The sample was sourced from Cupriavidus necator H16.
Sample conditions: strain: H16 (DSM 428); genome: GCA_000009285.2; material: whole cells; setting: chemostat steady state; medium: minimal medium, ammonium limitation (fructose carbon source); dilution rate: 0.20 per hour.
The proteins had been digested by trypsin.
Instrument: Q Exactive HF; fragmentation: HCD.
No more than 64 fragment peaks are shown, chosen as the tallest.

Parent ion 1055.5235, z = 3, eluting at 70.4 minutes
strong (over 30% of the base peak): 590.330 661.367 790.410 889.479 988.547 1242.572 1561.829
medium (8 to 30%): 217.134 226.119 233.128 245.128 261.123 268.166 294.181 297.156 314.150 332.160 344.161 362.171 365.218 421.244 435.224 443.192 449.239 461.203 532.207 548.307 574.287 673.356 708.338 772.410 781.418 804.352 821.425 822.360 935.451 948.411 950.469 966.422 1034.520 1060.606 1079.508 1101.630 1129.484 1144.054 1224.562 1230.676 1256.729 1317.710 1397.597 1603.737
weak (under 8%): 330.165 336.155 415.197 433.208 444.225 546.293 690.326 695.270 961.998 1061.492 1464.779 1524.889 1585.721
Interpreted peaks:
988.547 y9
590.330 y5
889.479 y8
661.367 y6
790.410 y7
1561.829 y14
1242.572 b10
461.203 int. PFSE
1101.630 y10
1079.508 b9
362.171 int. PYT
1317.710 y12
217.134 int. PF-28
574.287 int. PFSEI
245.128 int. PF
297.156 int. APQ
673.356 int. PFSEIV
1224.562 b10-18
261.123 int. YP
1230.676 y11
332.160 int. PFS
268.166 b3-18
1603.737 b13
365.218 y3
314.150 int. PFS-18
435.224 int. TAYV
708.338 b6
548.307 b5
294.181 y2
344.161 int. PYT-18
781.418 y14^2
532.207 int. C[Carbamidomethyl]LEE
821.425 b7
1034.520 y18-18^2
950.469 b8
226.119 int. PQ
233.128 int. YP-28
449.239 b4
421.244 a4
1061.492 b9-18
336.155 int. TAY
1585.721 b13-18
690.326 b6-18
433.208 int. TPFS
444.225 int. PQAF
961.998 y17^2
1464.779 y13
330.165 int. SEI
Ranked matches:
- ITAYVC[Carbamidomethyl]LEEYPYTPFSEIVVEAPQAFK (very strong)
Mass error: +0.7 ppm
Bonds covered: 19 of 26
Protein match: Universal stress protein (H16_A2220, Q0K9K4)
Taxon: Cupriavidus necator